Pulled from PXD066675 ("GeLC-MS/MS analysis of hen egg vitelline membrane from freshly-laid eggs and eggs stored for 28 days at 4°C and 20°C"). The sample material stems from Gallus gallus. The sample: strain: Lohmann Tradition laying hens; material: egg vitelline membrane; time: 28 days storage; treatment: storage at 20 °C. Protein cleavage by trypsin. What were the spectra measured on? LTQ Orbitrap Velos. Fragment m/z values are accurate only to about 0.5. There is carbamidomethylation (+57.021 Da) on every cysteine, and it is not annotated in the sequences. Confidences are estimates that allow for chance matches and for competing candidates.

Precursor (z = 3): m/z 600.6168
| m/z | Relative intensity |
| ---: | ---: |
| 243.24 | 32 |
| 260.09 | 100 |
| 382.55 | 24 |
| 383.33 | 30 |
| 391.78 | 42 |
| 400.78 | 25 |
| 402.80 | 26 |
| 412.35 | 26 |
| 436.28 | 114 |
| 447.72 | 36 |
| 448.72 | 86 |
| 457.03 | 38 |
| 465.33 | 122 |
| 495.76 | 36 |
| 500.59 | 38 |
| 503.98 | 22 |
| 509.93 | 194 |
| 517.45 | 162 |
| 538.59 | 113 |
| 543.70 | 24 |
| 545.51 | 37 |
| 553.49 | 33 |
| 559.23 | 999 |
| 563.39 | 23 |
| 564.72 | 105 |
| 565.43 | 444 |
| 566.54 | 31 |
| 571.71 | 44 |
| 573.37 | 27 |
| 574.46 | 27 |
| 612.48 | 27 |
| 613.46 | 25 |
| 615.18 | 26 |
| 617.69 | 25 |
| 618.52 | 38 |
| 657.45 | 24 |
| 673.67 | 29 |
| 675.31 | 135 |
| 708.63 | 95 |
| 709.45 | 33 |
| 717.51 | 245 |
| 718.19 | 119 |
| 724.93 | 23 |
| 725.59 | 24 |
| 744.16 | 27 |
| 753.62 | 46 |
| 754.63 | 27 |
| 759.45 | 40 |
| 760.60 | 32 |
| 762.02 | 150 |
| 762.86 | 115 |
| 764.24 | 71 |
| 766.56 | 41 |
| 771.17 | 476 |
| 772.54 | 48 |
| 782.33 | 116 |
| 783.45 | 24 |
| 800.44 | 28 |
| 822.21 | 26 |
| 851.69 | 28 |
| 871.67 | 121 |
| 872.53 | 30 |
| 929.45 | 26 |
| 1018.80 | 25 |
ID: VCPKPFAAFGTCSW(+15.99)R
Confidence in the match: long shot
Matched peaks: b(2) (260.09); b(7)++ (400.78); b(8)++ (436.28); y(7)++ (465.33); b(9)++ (509.93); b(10)++ (538.59); b(5)-NH3 (565.43); b(5)-NH3 iso1 (566.54); y(13)-H2O++ (762.02); y(13)++ (771.17); y(6) (782.33); y(6) iso1 (783.45); b(7) (800.44); b(8) (871.67); b(8) iso1 (872.53); y(7) (929.45)